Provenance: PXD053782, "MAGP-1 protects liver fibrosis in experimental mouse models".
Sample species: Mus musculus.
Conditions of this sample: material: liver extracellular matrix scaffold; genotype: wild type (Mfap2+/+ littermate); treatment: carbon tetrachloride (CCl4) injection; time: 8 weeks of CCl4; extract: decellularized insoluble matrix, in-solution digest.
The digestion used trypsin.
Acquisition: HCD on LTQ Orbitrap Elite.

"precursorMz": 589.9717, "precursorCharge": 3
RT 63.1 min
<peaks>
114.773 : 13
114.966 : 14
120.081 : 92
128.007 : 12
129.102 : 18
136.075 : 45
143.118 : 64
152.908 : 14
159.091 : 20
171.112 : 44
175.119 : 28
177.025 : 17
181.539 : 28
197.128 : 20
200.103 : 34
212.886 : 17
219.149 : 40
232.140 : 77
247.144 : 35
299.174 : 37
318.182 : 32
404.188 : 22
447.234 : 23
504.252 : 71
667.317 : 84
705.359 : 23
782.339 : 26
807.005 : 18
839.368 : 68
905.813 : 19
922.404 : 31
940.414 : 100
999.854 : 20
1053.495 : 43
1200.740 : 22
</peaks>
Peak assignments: {"y1 +R": 175.119, "y4 +QGS": 447.234, "y5 +G": 504.252, "y6 +Y": 667.317, "y7 +D": 782.339, "y8 +G": 839.368, "y9 +T": 940.414, "y10 +L": 1053.495, "b2 +AV": 171.112, "b3 +F": 318.182, "y9-18": 922.404, "a2": 143.118, "int AQ": 200.103, "int VF-28": 219.149, "int VF": 247.144, "int VAQ": 299.174, "imm F": 120.081, "imm Y": 136.075}
Sequences that fit:
  AVFVAQVLTGDYGQGSR: secure
Elemental formula: C78H122N22O25 | Theoretical neutral mass: 1766.8951 Da | Precursor mass error: -1.1 ppm | Matched intensity: 71% | Backbone bonds with an ion: 10 of 16 | Protein match: Protein mono-ADP-ribosyltransferase PARP10 (Parp10, Q8CIE4) | Protein's organism: Mus musculus | Neutral mass: 1766.893 Da | Order not shown by the fragments: A1-V2, V4-V7, Q14-S16